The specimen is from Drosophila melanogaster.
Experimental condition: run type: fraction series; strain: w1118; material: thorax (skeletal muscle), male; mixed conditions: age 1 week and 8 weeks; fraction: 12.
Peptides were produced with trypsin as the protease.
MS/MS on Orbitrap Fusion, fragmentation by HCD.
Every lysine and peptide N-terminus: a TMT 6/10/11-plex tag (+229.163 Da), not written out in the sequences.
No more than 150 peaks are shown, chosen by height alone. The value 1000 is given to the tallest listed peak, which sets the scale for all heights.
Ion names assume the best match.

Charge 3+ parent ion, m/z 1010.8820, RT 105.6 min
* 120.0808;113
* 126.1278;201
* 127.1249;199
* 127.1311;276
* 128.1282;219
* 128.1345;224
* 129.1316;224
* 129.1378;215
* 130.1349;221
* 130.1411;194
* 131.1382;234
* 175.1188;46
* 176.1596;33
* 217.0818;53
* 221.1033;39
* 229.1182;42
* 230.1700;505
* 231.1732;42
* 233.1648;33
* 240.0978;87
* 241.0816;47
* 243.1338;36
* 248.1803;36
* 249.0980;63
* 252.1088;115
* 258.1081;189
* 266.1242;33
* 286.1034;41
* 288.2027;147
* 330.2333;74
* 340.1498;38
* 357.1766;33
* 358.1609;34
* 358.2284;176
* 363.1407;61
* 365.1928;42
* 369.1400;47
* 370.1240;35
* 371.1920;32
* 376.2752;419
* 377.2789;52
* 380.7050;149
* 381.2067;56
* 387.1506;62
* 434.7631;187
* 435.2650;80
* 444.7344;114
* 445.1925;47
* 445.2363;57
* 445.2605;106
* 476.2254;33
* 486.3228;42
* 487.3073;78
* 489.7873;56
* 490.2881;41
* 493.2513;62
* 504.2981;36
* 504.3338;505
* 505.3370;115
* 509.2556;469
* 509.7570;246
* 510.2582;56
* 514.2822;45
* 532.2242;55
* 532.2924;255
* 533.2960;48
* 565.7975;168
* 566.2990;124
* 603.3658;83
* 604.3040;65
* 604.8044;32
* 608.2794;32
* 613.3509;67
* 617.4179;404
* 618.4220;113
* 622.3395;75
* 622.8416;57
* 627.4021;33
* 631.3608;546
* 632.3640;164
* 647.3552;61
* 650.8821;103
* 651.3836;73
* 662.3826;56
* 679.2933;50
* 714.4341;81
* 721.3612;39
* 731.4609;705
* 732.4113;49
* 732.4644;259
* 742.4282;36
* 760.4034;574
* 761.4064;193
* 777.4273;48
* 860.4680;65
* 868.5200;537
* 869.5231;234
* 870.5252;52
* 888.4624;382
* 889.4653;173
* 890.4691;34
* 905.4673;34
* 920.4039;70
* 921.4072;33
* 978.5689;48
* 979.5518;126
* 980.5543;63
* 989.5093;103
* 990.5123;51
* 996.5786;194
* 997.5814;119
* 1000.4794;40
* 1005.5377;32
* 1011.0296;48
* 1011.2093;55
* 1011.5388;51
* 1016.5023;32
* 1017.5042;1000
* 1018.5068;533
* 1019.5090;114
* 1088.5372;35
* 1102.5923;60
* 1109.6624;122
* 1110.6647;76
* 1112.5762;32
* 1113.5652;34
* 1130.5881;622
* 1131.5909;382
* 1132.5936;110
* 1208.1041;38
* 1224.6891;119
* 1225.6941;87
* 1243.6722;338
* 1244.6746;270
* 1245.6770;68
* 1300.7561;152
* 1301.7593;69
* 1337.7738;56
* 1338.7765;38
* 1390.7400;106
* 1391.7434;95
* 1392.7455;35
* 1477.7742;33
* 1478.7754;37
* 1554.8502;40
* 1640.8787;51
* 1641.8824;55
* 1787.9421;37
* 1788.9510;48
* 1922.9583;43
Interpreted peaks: {"120.0808": "Imm-F", "126.1278": "reporter ion", "127.1249": "reporter ion", "127.1311": "reporter ion", "128.1282": "reporter ion", "128.1345": "reporter ion", "129.1316": "reporter ion", "129.1378": "reporter ion", "130.1349": "reporter ion", "130.1411": "reporter ion", "131.1382": "reporter ion", "217.0818": "internal SE", "229.1182": "internal VE", "230.1700": "intact tag", "231.1732": "intact tag 13C", "240.0978": "internal EQ-H2O", "243.1338": "internal EL", "252.1088": "internal HN", "258.1081": "internal EQ", "266.1242": "internal QH", "330.2333": "a1", "340.1498": "internal ELD-H2O", "357.1766": "internal VEQ", "358.1609": "internal ELD", "358.2284": "b1", "365.1928": "internal HNI", "369.1400": "internal EQE-H2O", "371.1920": "internal QEL", "376.2752": "y1", "377.2789": "y1 13C", "387.1506": "internal EQE", "434.7631": "y5^2", "435.2650": "y5^2 13C", "445.1925": "internal SELD", "445.2605": "b2", "486.3228": "y2-H2O", "487.3073": "y2-NH3", "493.2513": "internal IQHN", "504.2981": "a3", "504.3338": "y2", "505.3370": "y2 13C", "514.2822": "b3-H2O", "532.2924": "b3", "533.2960": "b3 13C", "603.3658": "a4", "613.3509": "b4-H2O", "617.4179": "y3", "618.4220": "y3 13C", "631.3608": "b4", "632.3640": "b4 13C", "714.4341": "y4-NH3", "731.4609": "y4", "732.4113": "a5", "732.4644": "y4 13C", "760.4034": "b5", "761.4064": "b5 13C", "777.4273": "y11^2", "860.4680": "a6", "868.5200": "y5", "869.5231": "y5 13C", "870.5252": "y5 13C2", "888.4624": "b6", "889.4653": "b6 13C", "890.4691": "b6 13C2", "979.5518": "y6-NH3", "980.5543": "y6-NH3 13C", "989.5093": "a7", "990.5123": "a7 13C", "996.5786": "y6", "997.5814": "y6 13C", "1000.4794": "b7-NH3", "1017.5042": "b7", "1018.5068": "b7 13C", "1019.5090": "b7 13C2", "1102.5923": "a8", "1109.6624": "y7", "1110.6647": "y7 13C", "1112.5762": "b8-H2O", "1113.5652": "b8-NH3", "1130.5881": "b8", "1131.5909": "b8 13C", "1132.5936": "b8 13C2", "1224.6891": "y8", "1225.6941": "y8 13C", "1243.6722": "b9", "1244.6746": "b9 13C", "1245.6770": "b9 13C2", "1337.7738": "y9", "1338.7765": "y9 13C", "1390.7400": "b10", "1391.7434": "b10 13C", "1392.7455": "b10 13C2", "1477.7742": "b11", "1478.7754": "b11 13C", "1640.8787": "y12", "1641.8824": "y12 13C", "1787.9421": "y13", "1788.9510": "y13 13C"}
Peptide candidates:
1. QSSVEQELLFSSELDIQHNIQK - 90%
Molecular formula: C127[13C]8H218N32[15N]2O44
Error: +5.5 ppm
Cleavages seen: 20 of 21
Organism: Drosophila melanogaster
Observed mass: 3029.624 Da